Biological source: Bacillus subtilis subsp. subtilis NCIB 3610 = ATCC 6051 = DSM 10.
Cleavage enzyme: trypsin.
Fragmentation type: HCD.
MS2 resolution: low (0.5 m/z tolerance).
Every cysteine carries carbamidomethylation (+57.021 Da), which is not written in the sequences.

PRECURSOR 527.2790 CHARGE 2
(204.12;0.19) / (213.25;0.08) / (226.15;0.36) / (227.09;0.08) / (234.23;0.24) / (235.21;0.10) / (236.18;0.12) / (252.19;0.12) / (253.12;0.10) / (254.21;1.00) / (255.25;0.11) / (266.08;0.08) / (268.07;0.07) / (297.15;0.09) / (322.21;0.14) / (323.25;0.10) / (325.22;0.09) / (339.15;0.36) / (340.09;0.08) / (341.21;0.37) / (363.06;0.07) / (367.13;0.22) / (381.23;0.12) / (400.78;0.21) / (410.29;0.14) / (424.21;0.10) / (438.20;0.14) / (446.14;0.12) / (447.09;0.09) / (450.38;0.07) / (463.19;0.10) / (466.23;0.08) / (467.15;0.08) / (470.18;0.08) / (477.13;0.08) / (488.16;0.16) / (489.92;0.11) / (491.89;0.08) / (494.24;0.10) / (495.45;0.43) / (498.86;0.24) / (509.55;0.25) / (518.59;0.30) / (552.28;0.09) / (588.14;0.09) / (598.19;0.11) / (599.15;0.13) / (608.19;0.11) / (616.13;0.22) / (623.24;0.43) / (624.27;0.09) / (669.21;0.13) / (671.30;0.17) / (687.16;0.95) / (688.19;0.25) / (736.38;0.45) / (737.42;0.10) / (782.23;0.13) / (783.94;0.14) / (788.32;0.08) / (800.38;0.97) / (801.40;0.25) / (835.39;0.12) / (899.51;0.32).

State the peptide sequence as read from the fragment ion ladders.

The precursor ion at m/z 527.2790 carries charge 2+, so its neutral mass is 1052.543 Da.

y series from the C-terminal end, starting value H2O + H+ (19.018):
y2 204.12: +185.10 = a gap (could be A + N, or G + K/Q, in either order)
y3 341.21: +137.09 = H
y4 488.16: +146.95 = a mass that would fit F, or M(+15.99)
y5 616.13: +127.97 = K/Q
y6 687.16: +71.03 = A
y7 800.38: +113.22 = L/I
y8 899.51: +99.13 = V
From: last y ion; to: whole peptide (MH+); difference: 154.04 = a gap (could be G + P, in either order)

For the b series, read from the N-terminus and start from a proton (1.007):
b 254.21: +253.20 = a gap (could be P + R, in either order)
b 367.13: +112.92 = L/I
b 438.20: +71.07 = A

These steps get as far as <gap 154.04>VLA(K/Q)<gap 146.95>H<gap 185.10>, leaving the gaps open. L = Leu or Ile.

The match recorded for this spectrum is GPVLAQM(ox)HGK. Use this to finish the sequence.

154.04 = GP (calculated 154.074)
146.95 = M(ox) (calculated 147.035)
185.10 = GK (calculated 185.116)
Total: 1052.544 Da calculated, 1052.543 Da from the precursor.

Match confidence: 0.99
Peak labels:
y2 204.12
a3 226.15
b3-H2O 236.18
b3 254.21
a4 339.15
y3 341.21
b4 367.13
y7^2 400.78
b5 438.20
y8^2 450.38
y4-H2O 470.18
y4 488.16
y9^2 498.86
prec-H2O^2 518.59
y5 616.13
y6 687.16
y6 M+1 688.19
y7 800.38
y7 M+1 801.40
y8 899.51